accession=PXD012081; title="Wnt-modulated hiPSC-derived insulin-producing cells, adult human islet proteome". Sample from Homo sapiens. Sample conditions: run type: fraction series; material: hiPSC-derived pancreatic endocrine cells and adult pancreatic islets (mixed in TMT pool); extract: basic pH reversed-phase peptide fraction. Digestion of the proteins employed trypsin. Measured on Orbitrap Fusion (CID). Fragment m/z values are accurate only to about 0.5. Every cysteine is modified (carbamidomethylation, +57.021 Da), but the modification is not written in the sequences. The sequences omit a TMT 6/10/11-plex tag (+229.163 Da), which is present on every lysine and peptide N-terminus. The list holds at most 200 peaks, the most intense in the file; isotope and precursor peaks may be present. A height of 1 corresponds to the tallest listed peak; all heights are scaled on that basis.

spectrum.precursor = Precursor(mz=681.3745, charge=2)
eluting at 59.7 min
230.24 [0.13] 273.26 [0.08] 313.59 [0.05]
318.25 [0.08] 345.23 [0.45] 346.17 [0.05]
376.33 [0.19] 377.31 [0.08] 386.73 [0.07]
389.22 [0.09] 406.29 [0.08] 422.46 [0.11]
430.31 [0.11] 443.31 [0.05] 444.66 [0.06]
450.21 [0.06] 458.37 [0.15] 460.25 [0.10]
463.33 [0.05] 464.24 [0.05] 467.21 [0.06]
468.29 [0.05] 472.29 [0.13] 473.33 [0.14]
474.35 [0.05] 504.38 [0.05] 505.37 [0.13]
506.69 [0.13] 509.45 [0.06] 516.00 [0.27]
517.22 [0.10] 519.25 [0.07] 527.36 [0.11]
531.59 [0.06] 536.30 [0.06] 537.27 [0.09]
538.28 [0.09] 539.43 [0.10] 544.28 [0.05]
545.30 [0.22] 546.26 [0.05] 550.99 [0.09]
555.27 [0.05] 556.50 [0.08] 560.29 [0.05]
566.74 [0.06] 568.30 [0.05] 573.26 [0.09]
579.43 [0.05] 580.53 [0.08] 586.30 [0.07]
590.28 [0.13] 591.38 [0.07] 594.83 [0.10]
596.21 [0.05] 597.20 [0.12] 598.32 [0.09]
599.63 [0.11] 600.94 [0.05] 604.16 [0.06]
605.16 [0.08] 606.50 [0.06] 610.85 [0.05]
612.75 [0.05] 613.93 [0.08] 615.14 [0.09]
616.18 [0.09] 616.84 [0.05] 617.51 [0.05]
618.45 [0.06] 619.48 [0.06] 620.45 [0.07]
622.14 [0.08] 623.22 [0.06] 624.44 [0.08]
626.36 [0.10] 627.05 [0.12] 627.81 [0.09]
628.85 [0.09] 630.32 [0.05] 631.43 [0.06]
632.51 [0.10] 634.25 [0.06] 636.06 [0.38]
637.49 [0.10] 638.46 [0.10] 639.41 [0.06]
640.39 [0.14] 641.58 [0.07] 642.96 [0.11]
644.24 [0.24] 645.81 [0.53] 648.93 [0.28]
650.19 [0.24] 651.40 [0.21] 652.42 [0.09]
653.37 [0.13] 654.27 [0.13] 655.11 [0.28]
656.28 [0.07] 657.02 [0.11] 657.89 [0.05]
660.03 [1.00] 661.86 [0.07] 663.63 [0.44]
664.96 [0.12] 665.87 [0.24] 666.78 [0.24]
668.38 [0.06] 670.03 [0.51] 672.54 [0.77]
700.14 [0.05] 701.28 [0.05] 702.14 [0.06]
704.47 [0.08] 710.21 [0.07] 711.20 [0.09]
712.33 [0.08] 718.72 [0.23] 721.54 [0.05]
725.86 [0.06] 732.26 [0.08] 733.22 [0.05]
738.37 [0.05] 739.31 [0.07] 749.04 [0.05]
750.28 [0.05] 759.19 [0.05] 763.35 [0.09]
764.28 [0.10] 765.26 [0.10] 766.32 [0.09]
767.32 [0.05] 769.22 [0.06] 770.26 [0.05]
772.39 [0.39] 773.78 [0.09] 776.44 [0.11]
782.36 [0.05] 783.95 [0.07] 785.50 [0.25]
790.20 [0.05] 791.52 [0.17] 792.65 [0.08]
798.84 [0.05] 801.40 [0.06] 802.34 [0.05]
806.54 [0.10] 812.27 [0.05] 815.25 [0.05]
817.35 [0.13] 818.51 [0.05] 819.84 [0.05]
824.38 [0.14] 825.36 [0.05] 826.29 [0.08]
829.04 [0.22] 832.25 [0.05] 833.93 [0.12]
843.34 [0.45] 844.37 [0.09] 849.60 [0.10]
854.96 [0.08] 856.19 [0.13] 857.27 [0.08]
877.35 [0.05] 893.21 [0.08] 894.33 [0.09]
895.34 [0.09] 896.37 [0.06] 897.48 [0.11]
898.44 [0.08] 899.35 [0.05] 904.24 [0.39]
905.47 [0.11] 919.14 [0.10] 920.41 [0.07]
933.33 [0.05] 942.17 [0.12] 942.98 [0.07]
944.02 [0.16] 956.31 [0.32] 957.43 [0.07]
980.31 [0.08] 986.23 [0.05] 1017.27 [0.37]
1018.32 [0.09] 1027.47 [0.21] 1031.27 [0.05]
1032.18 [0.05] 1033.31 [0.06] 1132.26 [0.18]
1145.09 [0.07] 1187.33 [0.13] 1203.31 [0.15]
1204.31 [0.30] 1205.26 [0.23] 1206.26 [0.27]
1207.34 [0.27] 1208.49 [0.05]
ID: DISVQAIACR
Chance of being right: 99%
Mods: only the fixed ones; Molecular formula: C54[13C]4H101N16[15N]O18S; Precursor mass error: +0.6 ppm; Intensity explained: 20%; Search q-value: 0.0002; Protein: C2 domain-containing protein 2 (C2CD2, Q9Y426); Protein positions: 455-464; Organism: Homo sapiens; Measured neutral mass: 1360.734 Da; Order not fixed by the main ion series: C9-R10
Peak assignments: b1 (345.23), a2 (430.31), y4 (519.25), b3 (545.30), b3 13C (546.26), y5 (590.28), b4-H2O (626.36), b4 (644.24), prec-H2O 2+ (672.54), b5 (772.39), y7 (817.35), y7 13C (818.51), b6-NH3 (826.29), b6 (843.34), b6 13C (844.37), y8 (904.24), b7 (956.31), b7 13C (957.43), y9 (1017.27), y9 13C (1018.32), b8 (1027.47)